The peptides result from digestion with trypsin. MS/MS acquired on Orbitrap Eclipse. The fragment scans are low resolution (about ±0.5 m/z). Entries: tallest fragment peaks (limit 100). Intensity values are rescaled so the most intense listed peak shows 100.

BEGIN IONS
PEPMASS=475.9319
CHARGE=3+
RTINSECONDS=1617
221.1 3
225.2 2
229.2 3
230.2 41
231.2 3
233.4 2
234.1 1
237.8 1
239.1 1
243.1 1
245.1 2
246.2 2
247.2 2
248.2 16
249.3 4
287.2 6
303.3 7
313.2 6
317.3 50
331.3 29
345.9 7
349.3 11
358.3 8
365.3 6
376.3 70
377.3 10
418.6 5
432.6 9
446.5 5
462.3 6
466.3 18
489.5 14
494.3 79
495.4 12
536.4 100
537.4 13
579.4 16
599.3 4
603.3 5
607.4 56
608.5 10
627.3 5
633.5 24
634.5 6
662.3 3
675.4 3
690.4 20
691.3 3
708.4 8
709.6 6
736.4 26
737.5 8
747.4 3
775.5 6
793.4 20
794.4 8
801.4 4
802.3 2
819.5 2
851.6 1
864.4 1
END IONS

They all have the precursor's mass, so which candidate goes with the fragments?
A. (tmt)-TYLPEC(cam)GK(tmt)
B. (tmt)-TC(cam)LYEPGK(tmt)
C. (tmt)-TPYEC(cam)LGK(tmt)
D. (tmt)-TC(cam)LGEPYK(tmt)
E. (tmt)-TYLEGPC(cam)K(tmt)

E
Ion matches (b and y): 6 for A, 2 for B, 3 for C, 2 for D and 13 for E.

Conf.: 0.99
Fragment ions: {"303.3": "a1", "317.3": "y3++", "331.3": "b1", "345.9": "y4++", "358.3": "y1-H2O", "376.3": "y1", "377.3": "y1 M+1", "466.3": "a2", "494.3": "b2", "495.4": "b2 M+1", "536.4": "y2", "537.4": "y2 M+1", "579.4": "a3", "607.4": "b3", "608.5": "b3 M+1", "633.5": "y3", "634.5": "y3 M+1", "690.4": "y4", "691.3": "y4 M+1", "736.4": "b4", "737.5": "b4 M+1", "775.5": "b5-H2O", "793.4": "b5", "794.4": "b5 M+1", "819.5": "y5"}